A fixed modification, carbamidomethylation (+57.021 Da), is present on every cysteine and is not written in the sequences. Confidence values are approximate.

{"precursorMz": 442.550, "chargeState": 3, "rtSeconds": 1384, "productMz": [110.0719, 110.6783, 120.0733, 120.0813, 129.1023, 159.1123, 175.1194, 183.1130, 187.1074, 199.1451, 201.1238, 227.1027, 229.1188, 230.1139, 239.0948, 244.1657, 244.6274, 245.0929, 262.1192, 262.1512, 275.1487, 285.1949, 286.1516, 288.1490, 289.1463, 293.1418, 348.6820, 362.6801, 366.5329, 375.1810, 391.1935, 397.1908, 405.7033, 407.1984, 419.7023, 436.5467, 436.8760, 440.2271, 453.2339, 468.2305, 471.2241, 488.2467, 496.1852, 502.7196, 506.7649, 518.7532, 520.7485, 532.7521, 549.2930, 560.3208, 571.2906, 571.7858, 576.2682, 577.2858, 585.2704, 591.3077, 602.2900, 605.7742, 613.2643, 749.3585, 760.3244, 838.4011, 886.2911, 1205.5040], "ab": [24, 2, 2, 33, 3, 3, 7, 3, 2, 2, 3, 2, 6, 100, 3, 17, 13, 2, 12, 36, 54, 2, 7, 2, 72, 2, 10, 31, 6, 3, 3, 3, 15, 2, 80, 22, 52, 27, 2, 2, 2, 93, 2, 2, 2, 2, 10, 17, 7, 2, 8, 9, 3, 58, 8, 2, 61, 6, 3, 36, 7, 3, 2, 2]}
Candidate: REPGHFNPESR, almost certain
Modified residues: none; Chemical formula: C56H84N20O18; Intensity explained: 71%; Protein: Leucine-rich repeat flightless-interacting protein 1 (LRRFIP1, Q32MZ4); Location: 779-789; Protein's organism: Homo sapiens; Observed mass: 1324.628 Da; Order taken from the database: P3-G4
Matched peaks:
175.1194	y_1 +R
262.1512	y_2 +S
391.1935	y_3 +E
488.2467	y_4 +P
244.6274	y_4²⁺
602.2900	y_5 +N
749.3585	y_6 +F
375.1810	y_6²⁺
520.7485	y_9²⁺ +PGH
585.2704	y_10²⁺ +E
286.1516	b_2 +RE
440.2271	b_4 +PG
577.2858	b_5 +H
289.1463	b_5²⁺
362.6801	b_6²⁺ +F
838.4011	b_7 +N
419.7023	b_7²⁺
468.2305	b_8²⁺ +P
532.7521	b_9²⁺ +E
576.2682	b_10²⁺ +S
471.2241	y_4-NH3
549.2930	a_5
436.5467	p-H2O³⁺
436.8760	p-NH3³⁺
227.1027	int EP
262.1192	int FN
110.0719	immonium H
120.0813	immonium F

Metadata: Sample from Homo sapiens. Fragmentation mode: HCD.